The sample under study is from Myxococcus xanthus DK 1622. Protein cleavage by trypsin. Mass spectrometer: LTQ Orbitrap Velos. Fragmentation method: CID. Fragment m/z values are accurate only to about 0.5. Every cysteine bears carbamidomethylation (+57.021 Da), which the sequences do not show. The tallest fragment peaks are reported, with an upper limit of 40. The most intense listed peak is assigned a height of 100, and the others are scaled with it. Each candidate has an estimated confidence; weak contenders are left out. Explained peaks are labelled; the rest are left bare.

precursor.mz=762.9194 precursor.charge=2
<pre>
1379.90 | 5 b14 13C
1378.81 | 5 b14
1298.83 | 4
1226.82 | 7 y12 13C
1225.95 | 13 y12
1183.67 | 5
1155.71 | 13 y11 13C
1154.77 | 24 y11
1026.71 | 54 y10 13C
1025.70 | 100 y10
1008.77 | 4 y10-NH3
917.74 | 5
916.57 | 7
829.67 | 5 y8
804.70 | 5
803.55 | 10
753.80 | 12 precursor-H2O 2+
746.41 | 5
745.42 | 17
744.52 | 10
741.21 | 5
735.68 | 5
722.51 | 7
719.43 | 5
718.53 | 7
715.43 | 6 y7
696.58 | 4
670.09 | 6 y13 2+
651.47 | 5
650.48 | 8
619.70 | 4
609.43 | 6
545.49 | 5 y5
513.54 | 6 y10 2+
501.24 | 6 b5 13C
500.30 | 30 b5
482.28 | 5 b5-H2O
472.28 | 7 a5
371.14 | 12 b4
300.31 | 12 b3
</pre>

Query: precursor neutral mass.
Neutral mass = 2 × (m/z − 1.00728) = 1523.824 Da.

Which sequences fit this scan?
DALAEPVNGIVEAVK
ID confidence: 0.99
Alternatives: none